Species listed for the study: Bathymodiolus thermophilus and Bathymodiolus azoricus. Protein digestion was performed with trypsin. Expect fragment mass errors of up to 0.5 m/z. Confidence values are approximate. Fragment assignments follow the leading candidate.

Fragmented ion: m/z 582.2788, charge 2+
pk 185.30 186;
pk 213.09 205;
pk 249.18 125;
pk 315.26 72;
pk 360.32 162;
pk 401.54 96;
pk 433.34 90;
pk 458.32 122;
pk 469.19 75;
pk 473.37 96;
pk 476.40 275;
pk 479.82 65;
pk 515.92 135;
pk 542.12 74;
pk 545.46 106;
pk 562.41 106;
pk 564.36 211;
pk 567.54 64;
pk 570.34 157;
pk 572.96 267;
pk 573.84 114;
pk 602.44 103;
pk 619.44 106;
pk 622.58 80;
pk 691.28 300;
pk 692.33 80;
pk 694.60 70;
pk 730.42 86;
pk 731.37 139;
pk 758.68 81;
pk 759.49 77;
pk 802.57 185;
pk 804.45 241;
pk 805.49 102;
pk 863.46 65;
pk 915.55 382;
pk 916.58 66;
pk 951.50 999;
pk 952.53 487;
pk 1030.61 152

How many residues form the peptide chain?
A total of 10 residues.

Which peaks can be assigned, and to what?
{"249.18": "y2", "433.34": "y4", "562.41": "y5", "602.44": "b5", "731.37": "b6", "802.57": "b7", "915.55": "b8", "916.58": "b8 iso1", "1030.61": "b9"}

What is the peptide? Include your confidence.
M[Oxidation]LLEVEALDD (very likely, 95%)

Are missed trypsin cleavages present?
Missed cleavages: none.